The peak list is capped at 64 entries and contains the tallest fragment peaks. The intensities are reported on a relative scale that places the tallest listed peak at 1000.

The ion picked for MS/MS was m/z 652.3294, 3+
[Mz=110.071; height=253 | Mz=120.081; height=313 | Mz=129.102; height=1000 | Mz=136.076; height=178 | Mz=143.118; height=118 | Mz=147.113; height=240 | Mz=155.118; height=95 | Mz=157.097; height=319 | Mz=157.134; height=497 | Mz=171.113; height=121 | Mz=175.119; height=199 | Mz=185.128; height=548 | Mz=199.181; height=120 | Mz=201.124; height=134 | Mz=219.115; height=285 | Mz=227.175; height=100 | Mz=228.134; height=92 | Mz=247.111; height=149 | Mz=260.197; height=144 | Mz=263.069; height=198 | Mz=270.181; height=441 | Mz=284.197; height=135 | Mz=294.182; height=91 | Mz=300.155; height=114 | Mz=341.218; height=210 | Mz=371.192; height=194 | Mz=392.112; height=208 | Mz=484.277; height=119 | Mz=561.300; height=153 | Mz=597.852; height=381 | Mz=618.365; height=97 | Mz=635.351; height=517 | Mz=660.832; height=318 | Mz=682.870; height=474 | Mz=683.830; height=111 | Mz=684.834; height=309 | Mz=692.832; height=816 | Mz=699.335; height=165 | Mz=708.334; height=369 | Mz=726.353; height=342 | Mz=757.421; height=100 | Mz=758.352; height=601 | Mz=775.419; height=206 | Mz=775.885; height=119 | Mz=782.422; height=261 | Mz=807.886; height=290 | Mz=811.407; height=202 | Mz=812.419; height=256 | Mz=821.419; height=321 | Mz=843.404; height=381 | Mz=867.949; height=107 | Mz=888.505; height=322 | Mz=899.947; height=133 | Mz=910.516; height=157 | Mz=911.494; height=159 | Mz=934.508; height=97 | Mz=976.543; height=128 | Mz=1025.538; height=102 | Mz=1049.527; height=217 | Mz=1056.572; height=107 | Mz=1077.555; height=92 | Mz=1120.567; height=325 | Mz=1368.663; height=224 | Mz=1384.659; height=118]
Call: GVLAVMPDM[Oxidation]DKFPYTVR (likely, 70%); or GVLAVM[Oxidation]PDMDKFPYTVR (long shot, 30%)
These differ only in where the modification sits.
Identified fragments, taking the likeliest candidate:
175.119	y1
635.351	y5
782.422	y6
910.516	y7
1025.538	y8
1384.659	y11
692.832	y11++
758.352	y12++
807.886	y13++
843.404	y14++
899.947	y15++
157.097	b2
270.181	b3
341.218	b4
660.832	y11-CH4SO++
683.830	y11-H2O++
726.353	y12-CH4SO++
775.885	y13-CH4SO++
811.407	y14-CH4SO++
867.949	y15-CH4SO++
129.102	a2
143.118	internal AV-CO
157.134	internal LA-CO
171.113	internal AV
185.128	internal LA
201.124	internal TV
263.069	internal DM[Oxidation]
284.197	internal VLA
120.081	imm F
136.076	imm Y

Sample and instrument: The protease used was trypsin. How were the spectra acquired? On Orbitrap Exploris 480, using HCD.